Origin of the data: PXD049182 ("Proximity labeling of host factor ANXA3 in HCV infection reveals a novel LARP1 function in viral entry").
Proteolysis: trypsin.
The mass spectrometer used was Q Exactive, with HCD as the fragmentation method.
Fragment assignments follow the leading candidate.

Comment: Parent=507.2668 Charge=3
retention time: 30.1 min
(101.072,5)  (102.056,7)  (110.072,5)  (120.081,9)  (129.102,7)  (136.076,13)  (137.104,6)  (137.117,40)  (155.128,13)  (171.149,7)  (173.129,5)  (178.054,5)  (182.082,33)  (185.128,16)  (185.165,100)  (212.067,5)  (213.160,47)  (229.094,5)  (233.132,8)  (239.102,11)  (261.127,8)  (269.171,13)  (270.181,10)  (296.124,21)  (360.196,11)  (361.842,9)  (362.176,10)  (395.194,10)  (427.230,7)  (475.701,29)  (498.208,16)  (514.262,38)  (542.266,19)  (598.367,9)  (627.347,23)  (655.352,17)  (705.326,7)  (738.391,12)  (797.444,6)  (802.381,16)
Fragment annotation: 185.128 y1 +R[Label:13C(6)15N(4)] | 427.230 y3 +QN | 514.262 y4 +S | 627.347 y5 +L | 797.444 y7 +AV | 362.176 b6^2 | 705.326 b6-18 | 102.056 a1 | 101.072 immonium Q
Proposed sequence: EDQDK[Label:13C(6)15N(2)]VAVLSQNR[Label:13C(6)15N(4)]
Assignment confidence: medium
Measured neutral mass: 1518.779 Da